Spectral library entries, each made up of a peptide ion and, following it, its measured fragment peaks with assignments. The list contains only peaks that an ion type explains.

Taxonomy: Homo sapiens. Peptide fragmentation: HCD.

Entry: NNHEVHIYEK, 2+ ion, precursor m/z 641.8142
110.072[638] = Imm-H, 129.103[616] = y1-H2O, 130.087[359] = y1-NH3, 136.076[333] = Imm-Y, 147.113[685] = y1, 212.067[227] = b2-NH3, 229.093[99] = b2, 237.135[260] = int VH,
251.150[88] = int HI, 252.109[79] = int NH, 258.145[639] = y2-H2O, 265.119[78] = int YE-CO, 267.109[261] = int HE, 276.156[460] = y2, 293.114[137] = int YE, 348.137[255] = b3-H2O,
349.125[270] = b3-NH3, 350.218[175] = int VHI, 357.652[103] = b6-NH3^2+, 366.166[669] = b6^2+, 422.709[243] = b7^2+, 439.220[1000] = y3, 467.202[43] = a4, 478.166[232] = b4-NH3,
479.263[147] = int EVHI, 495.195[466] = b4, 503.237[129] = int HEVH, 504.238[215] = b8^2+, 527.771[757] = y8^2+, 552.304[344] = y4, 560.247[89] = b9-NH3^2+, 568.763[157] = b9^2+,
576.286[135] = y9-NH3^2+, 577.235[185] = b5-NH3, 584.793[110] = y9^2+, 585.290[126] = y9^2+ iso1, 594.266[452] = b5, 632.810[114] = precursor-H2O^2+, 633.300[692] = precursor-NH3^2+, 689.364[371] = y5,
714.295[370] = b6-NH3, 731.322[741] = b6, 788.434[377] = y6, 816.414[138] = a7, 827.385[150] = b7-NH3, 844.405[332] = b7, 899.469[114] = y7-H2O, 917.474[507] = y7,
990.438[146] = b8-NH3, 1007.463[208] = b8, 1054.537[292] = y8, 1136.520[135] = b9
Confidence in the match: 99%